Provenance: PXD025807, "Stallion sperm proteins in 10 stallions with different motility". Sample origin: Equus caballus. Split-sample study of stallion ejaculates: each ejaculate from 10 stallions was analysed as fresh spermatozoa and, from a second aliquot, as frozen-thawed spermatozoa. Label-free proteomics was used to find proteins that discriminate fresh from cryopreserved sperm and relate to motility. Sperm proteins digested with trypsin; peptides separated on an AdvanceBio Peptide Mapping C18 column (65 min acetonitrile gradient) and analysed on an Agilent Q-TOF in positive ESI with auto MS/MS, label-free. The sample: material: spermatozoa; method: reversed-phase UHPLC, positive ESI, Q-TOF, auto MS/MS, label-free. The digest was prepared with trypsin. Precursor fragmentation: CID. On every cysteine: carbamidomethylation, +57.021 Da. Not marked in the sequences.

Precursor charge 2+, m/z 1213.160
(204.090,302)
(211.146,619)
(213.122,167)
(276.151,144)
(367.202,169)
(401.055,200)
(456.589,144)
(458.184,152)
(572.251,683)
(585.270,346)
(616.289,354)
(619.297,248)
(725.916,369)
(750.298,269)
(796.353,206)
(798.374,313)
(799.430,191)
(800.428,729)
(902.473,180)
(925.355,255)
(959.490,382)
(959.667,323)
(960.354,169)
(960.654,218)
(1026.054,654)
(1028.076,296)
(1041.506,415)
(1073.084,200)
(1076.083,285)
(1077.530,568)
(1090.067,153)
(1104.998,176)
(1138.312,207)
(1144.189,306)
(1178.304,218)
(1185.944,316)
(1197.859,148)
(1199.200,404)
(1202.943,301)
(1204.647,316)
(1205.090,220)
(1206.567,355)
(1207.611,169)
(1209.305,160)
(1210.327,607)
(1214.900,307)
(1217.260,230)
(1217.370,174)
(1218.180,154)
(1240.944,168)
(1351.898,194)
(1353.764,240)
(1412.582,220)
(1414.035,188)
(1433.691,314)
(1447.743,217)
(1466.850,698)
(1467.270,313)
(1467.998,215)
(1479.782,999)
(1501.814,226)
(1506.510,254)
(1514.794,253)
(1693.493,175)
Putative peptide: NASVFINRPALGILPPENFVEK (0.60)
Assigned peaks: [(1466.850, "b14"), (1026.054, "b19++"), (959.490, "y8"), (1204.647, "p-NH3++"), (619.297, "y5-NH3"), (1353.764, "b13"), (902.473, "b8"), (276.151, "y2")]